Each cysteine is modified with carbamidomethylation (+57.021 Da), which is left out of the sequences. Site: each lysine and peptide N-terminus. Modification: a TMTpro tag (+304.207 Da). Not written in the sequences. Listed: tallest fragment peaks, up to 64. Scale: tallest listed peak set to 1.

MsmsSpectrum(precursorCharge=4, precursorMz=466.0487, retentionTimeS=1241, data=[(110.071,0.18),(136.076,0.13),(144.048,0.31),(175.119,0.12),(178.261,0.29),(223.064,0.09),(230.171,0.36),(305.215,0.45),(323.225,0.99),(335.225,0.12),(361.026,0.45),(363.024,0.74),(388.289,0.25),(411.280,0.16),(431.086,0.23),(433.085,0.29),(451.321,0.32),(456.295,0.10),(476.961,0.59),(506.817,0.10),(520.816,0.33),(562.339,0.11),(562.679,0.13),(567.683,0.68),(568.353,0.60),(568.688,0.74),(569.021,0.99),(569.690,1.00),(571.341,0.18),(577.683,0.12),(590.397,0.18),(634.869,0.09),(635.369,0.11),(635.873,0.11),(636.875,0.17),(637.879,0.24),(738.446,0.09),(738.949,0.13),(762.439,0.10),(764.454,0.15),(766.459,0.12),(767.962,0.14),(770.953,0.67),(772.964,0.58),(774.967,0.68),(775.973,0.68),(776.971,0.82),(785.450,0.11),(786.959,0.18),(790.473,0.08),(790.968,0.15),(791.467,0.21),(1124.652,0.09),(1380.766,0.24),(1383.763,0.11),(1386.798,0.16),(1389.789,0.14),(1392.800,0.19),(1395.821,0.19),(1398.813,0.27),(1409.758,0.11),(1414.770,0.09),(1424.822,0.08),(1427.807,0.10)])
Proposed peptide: KSSETLRK 90%
Calculated monoisotopic mass: 1860.1614 Da
Cleavages seen: 5 of 7
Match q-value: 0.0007
Order not fixed by the main ion series: L6-R7
Fragment assignments: {"305.215": "whole tag", "520.816": "b4^2", "451.321": "y1", "590.397": "y2-NH3", "571.341": "b5^2", "411.280": "y4^2", "562.339": "b5-H2O^2", "456.295": "b3^2", "1124.652": "y7"}

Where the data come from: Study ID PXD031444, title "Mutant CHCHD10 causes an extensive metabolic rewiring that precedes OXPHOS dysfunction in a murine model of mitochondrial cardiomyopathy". The sample was obtained from Mus musculus. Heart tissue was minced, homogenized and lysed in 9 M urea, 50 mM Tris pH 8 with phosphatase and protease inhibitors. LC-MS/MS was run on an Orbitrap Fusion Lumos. Sample details: material: heart. Digest: trypsin. How were the spectra acquired? On Orbitrap Fusion Lumos, using HCD.